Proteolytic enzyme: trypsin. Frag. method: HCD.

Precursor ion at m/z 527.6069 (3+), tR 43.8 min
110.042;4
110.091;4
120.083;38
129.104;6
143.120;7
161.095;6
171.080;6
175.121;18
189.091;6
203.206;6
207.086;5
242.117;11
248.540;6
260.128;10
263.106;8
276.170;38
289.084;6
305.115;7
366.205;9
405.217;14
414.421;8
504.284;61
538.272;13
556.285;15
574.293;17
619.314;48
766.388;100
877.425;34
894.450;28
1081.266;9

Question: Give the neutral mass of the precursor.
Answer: The calculation (m/z − 1.00728) × 3 returns 1579.799 Da.

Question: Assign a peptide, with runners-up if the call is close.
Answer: TSAVASGLQFDVETR
Match probability: 0.99

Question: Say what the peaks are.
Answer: 120.083: immonium F, 161.095: a2, 171.080: b2-H2O, 175.121: y1, 189.091: b2, 242.117: b3-H2O, 260.128: b3, 263.106: int. FD, 276.170: y2, 405.217: y3, 504.284: y4, 556.285: b7-H2O, 574.293: b7, 619.314: y5, 766.388: y6, 877.425: y7-NH3, 894.450: y7

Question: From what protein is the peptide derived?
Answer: WD repeat and FYVE domain-containing protein 2 (WDFY2, Q96P53), residues 154 to 168.